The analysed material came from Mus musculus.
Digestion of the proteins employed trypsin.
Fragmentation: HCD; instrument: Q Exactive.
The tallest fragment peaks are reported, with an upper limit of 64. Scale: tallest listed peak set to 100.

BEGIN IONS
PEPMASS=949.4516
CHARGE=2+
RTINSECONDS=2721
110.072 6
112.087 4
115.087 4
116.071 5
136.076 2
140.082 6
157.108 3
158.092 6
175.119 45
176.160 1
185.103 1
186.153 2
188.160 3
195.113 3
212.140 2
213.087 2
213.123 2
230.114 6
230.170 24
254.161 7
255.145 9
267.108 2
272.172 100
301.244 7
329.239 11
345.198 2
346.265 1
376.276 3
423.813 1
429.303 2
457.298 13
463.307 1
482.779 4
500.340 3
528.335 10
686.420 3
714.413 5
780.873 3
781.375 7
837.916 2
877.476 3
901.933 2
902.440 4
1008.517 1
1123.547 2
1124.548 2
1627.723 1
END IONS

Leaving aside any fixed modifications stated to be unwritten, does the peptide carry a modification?
Yes. Present: a TMT 6/10/11-plex tag on the N-terminus.

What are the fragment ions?
175.119: y(1); 272.172: y(2); 329.239: b(1); 457.298: b(2); 528.335: b(3); 714.413: b(4); 877.476: b(5); 1008.517: b(6); 1123.547: b(7); 157.108: y(1)-H2O; 158.092: y(1)-NH3; 254.161: y(2)-H2O; 255.145: y(2)-NH3; 301.244: a(1); 429.303: a(2); 500.340: a(3); 686.420: a(4); 213.087: internal-DP; 112.087: imm R-NH3; 136.076: imm Y; 230.170: tag ion; 1124.548: b(7) 13C

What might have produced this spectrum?
(tmt)-VQAWYMDESTADPR, probability 99%